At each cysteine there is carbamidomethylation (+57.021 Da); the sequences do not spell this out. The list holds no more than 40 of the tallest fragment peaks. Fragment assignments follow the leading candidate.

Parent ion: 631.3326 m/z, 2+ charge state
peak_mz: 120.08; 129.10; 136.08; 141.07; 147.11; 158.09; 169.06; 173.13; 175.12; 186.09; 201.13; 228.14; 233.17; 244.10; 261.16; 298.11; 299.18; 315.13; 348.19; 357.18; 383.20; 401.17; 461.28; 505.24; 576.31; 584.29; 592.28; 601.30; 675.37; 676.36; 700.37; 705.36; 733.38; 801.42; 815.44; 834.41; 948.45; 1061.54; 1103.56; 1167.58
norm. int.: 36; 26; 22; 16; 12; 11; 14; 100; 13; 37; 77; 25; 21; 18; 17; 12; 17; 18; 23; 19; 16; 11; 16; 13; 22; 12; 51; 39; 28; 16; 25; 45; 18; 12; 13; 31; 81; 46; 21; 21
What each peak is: 175.12 [y1] | 505.24 [y4] | 592.28 [y5] | 705.36 [y6] | 834.41 [y7] | 948.45 [y8] | 1061.54 [y9] | 201.13 [b2] | 158.09 [y1-NH3] | 173.13 [a2] | 228.14 [int. IN] | 244.10 [int. NE] | 357.18 [int. INE]
Peptide call: SIINELSNSER (prob. 0.99)
PTMs: none; Share of listed intensity explained: 50%; Bonds covered: 7 of 10; From protein: MurR/RpiR family transcriptional regulator (RAK27_02160, A0AAW9K2C0); Location: 12-22; Neutral mass: 1260.651 Da; Residues the ladder does not order: S1-I2, N8-E10
Looks chimeric with: TRDIDVTTSNLVDISNK (3+), giving 147.11 [y1] | 261.16 [y2] | 348.19 [y3] | 461.28 [y4] | 576.31 [y5] | 601.30 [b5] | 675.37 [y6] | 700.37 [b6] | 801.42 [b7]

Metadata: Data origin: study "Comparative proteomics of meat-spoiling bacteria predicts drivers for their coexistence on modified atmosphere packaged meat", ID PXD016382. Conditions of this sample: material: bacterial cells; medium: meat simulation medium; time: exponential growth phase. The sample was digested using trypsin. Instrument: Q Exactive HF-X, HCD.